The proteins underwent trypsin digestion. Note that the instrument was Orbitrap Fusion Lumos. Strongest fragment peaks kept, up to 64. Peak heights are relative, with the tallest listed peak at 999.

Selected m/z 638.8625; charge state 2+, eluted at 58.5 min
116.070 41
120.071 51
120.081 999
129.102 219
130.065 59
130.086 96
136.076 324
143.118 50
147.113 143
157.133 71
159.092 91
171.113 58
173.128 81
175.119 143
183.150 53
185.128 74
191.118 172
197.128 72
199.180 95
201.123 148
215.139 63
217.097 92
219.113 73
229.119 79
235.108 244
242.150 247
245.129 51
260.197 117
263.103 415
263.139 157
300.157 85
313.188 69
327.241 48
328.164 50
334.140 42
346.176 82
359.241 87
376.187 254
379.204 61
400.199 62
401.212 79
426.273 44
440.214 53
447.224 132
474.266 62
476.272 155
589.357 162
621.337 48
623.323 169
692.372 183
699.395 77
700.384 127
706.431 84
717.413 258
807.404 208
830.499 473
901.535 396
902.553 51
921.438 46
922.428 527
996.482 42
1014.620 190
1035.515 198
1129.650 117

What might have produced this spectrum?
FDLAIQLSELK
Certainty: almost certain

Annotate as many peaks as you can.
y1 at 147.113, y2 at 260.197, y4 at 476.272, y5 at 589.357, y6 at 717.413, y7 at 830.499, y8 at 901.535, y9 at 1014.620, y10 at 1129.650, b2 at 263.103, b3 at 376.187, b4 at 447.224, y1-H2O at 129.102, y1-NH3 at 130.086, y6-NH3 at 700.384, a2 at 235.108, LA-CO internal at 157.133, LS-CO internal at 173.128, LA internal at 185.128, LS internal at 201.123, DL internal at 229.119, IQ internal at 242.150, DLA internal at 300.157, AIQ internal at 313.188, LAIQ internal at 426.273, immonium F at 120.081

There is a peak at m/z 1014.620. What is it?
The peak at m/z 1014.620 is y9: the last 9 residues (LAIQLSELK), charge 1+.